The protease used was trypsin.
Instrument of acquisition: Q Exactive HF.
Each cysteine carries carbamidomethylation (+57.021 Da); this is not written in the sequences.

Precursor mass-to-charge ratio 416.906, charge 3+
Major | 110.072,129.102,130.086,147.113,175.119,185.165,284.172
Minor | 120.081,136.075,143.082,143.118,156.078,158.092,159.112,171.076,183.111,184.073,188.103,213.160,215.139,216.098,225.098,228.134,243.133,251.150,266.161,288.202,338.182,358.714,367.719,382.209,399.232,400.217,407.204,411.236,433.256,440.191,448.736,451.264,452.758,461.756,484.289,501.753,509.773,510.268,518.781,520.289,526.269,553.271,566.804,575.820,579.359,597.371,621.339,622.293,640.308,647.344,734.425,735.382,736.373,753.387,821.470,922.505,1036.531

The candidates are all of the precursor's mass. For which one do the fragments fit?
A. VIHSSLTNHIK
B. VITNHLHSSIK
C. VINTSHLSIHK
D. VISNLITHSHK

C; VINTSHLSIHK. Ion types: b and y; matched: 3 for A, 5 for B, 12 for C and 4 for D.

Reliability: 0.99
Fragment matches: 110.072 imm H; 129.102 y1-H2O; 130.086 y1-NH3; 147.113 y1; 185.165 a2; 188.103 internal-NT-CO; 213.160 b2; 216.098 internal-NT; 225.098 internal-SH; 228.134 internal-IN; 251.150 internal-HL; 266.161 y2-H2O; 284.172 y2; 338.182 internal-SHL; 358.714 y6-H2O++; 367.719 y6++; 411.236 y7++; 440.191 internal-NTSH; 451.264 internal-HLSI; 452.758 y8-H2O++; 461.756 y8++; 484.289 y4; 509.773 y9-H2O++; 510.268 y9-NH3++; 518.781 y9++; 566.804 y10-NH3++; 579.359 y5-H2O; 597.371 y5; 734.425 y6; 821.470 y7; 922.505 y8